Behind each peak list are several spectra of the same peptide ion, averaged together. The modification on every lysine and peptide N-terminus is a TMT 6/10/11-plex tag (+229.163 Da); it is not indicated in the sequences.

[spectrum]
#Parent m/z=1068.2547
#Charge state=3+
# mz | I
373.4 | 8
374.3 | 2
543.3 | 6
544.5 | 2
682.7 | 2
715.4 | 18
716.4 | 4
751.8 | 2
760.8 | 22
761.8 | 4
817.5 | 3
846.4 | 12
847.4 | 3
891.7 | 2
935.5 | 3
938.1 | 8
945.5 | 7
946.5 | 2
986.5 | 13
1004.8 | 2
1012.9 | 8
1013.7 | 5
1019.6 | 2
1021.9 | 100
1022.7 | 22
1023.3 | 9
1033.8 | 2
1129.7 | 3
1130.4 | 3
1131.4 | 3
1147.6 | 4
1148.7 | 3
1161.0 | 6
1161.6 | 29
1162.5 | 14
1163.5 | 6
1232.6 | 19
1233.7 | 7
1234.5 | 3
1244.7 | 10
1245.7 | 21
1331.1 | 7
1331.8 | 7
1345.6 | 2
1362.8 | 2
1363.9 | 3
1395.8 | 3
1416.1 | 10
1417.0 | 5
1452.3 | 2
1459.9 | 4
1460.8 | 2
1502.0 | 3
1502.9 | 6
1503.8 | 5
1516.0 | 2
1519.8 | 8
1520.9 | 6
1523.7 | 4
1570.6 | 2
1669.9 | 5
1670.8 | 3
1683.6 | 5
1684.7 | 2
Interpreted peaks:
* 373.4 = y3
* 374.3 = y3 13C
* 543.3 = b3
* 544.5 = b3 13C
* 715.4 = b5
* 716.4 = b5 13C
* 760.8 = y14^2
* 846.4 = b6
* 847.4 = b6 13C
* 945.5 = b7
* 946.5 = b7 13C
* 986.5 = y19^2
* 1021.9 = y20^2
* 1129.7 = y22^2
* 1161.6 = b9
* 1162.5 = b9 13C
* 1232.6 = b10
* 1233.7 = b10 13C
* 1244.7 = y24^2
* 1416.1 = b26^2
* 1502.9 = y14-NH3
* 1503.8 = y14-NH3 13C
* 1519.8 = y14
* 1520.9 = y14 13C
Best candidate: ALEGDMVTDAPGIALPPVFGAPIRPDVVR (strong)
Order not fixed by the main ion series: A1-E3, G4-D5, T8-D9, P11-L15, P16-D26, V27-R29

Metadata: The sample originates from Zea mays. Fragmentation technique: CID. Low-resolution MS/MS; allow 0.5 m/z on fragment masses.